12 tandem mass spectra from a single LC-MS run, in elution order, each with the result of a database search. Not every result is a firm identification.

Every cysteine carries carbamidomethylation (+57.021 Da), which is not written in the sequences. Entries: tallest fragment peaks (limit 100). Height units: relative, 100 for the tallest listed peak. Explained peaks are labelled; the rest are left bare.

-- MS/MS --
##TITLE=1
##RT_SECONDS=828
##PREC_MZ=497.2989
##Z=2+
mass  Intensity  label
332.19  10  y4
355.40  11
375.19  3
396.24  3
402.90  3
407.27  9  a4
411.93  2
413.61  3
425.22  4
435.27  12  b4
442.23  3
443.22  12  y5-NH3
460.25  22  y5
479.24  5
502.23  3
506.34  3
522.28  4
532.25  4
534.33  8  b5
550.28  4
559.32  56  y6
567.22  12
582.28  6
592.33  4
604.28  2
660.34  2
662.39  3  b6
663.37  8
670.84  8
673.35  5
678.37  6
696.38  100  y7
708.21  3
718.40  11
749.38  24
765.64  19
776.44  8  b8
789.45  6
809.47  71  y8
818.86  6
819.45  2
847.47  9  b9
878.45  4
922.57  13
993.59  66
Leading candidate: ALLHVQGGAK - 98%
Mods: none | Elemental formula: C44H76N14O12 | Protein match: Glyceraldehyde 3-phosphate dehydrogenase NAD(P) binding domain-containing protein (P43SY_010431, A0AAD5Q4T3)

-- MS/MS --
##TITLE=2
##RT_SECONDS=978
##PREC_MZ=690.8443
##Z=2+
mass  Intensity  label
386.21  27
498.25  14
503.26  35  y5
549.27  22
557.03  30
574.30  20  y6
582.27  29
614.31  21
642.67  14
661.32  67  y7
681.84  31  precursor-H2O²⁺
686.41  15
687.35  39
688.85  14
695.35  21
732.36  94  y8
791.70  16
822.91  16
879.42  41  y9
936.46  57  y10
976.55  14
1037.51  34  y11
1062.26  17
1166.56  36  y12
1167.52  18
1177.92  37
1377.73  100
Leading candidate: ITETGFASAGSSPR - 99%
Mods: none | Elemental formula: C58H93N17O22 | Protein match: glucan endo-1,3-beta-D-glucosidase (P43SY_008354, A0AAD5M8P0)

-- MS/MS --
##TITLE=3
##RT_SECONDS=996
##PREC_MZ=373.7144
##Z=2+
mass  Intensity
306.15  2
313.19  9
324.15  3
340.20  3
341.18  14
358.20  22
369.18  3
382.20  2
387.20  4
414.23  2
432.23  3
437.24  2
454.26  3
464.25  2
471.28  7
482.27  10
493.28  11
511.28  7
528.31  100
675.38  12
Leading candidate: unassigned

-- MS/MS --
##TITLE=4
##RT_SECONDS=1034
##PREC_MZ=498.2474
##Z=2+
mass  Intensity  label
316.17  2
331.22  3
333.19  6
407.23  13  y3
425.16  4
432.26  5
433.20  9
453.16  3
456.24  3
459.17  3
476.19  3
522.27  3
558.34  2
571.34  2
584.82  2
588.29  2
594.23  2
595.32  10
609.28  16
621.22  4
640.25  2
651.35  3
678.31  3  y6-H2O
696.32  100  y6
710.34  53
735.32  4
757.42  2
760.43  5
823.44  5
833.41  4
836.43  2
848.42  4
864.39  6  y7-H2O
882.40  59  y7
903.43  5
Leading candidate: IWSSDYPK - 99%
Mods: none | Elemental formula: C47H66N10O14 | Protein match: Alpha-amylase (Poli38472_009036, A0A8K1CJT6)

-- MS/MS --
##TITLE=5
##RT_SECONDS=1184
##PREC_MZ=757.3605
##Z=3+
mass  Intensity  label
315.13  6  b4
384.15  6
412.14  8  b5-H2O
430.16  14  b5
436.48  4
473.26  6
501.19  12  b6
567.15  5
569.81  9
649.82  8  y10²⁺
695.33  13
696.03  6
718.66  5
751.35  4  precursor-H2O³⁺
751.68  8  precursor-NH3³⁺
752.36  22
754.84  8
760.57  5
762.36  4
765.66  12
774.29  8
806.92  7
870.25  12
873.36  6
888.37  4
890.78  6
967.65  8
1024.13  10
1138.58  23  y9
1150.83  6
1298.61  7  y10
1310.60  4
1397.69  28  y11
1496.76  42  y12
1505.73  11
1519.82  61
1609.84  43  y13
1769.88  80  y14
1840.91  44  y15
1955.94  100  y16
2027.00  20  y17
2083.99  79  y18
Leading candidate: DAGADACLVVCPYYNKPTQK - 99%
Mods: only the fixed ones | Elemental formula: C98H152N26O32S2

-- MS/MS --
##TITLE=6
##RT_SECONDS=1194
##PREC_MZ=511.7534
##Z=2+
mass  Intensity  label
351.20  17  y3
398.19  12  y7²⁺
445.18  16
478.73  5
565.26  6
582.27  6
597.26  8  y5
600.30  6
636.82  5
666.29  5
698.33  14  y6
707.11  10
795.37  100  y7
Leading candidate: NLPTMDFGK - 99%
Mods: none | Elemental formula: C45H71N11O14S | Protein match: C2 domain-containing protein (P43SY_009847, A0AAD5Q8N5)

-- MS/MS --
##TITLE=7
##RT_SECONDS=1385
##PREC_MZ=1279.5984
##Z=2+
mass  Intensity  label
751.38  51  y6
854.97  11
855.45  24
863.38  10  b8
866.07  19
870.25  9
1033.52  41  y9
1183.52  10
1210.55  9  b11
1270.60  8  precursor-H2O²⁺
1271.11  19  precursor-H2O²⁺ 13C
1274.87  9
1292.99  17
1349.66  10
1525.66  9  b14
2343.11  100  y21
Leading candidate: NTPGCVAYTFVNSNPGQPACYLK - 60% / anything else - 40%

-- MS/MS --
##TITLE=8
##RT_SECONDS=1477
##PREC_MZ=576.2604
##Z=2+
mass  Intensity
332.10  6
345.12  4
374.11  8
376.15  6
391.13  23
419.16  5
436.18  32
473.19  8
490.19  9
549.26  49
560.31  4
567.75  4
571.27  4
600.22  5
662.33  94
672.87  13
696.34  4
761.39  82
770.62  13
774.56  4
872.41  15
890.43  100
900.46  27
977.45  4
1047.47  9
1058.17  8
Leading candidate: unassigned

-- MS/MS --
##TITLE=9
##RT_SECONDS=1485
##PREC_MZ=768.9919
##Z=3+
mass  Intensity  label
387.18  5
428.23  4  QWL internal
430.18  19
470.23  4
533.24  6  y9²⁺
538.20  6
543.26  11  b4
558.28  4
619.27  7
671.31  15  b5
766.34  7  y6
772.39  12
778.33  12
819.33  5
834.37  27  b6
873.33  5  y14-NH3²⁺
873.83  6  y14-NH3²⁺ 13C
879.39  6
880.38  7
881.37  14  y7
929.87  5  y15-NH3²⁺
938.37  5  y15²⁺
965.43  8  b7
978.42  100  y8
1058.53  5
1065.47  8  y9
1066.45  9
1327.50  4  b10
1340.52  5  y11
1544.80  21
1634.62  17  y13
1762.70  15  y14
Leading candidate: DQWLQYMDCSPDNNEFSR - 90%
Mods: only the fixed ones | Elemental formula: C97H137N27O35S2 | Protein match: 1,3-beta-glucanosyltransferase (P43SY_004664, A0AAD5M1V6)

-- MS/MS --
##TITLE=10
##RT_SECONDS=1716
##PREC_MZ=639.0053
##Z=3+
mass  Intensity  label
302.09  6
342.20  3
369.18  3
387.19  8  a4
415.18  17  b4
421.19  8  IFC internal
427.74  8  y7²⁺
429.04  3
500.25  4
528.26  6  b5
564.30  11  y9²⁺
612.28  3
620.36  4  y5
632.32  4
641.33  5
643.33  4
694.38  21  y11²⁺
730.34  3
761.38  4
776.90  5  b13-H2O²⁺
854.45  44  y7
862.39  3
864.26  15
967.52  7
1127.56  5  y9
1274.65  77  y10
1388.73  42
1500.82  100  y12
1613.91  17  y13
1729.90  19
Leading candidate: DADILIFCLPHQFLGR - 90%
Mods: only the fixed ones | Elemental formula: C88H135N23O23S | Protein match: Glycerol-3-phosphate dehydrogenase [NAD(+)] (P43SY_000429, A0AAD5M1Q8)

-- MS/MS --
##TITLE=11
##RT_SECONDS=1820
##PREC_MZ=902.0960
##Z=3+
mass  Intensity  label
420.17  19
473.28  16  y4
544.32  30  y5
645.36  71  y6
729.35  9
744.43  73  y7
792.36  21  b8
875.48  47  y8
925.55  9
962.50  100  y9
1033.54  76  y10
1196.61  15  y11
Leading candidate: DTGFSQGVNDLTWSYASMVTANLAR - 90%
Mods: none | Elemental formula: C117H178N32O40S | Protein match: glucan 1,4-alpha-glucosidase (P43SY_011123, A0AAD5Q4I3)

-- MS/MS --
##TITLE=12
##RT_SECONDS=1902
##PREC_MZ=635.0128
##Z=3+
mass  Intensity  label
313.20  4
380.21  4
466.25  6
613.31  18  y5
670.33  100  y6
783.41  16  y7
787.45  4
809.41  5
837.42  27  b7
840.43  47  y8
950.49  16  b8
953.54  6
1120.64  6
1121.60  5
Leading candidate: IAQYFVDLLGIGFSGFR - 90%
Mods: none | Elemental formula: C92H135N21O23

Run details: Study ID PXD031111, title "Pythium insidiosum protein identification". In terms of species, the sample is from Pythium sp. PV So7. Sample conditions: strain: Pi-S; material: cell-free culture filtrate; medium: Sabouraud dextrose broth; time: 7 days; treatment: 25 °C (ambient temperature). The peptides come from proteins digested with trypsin. Acquired on Bruker Daltonics micrOTOF series.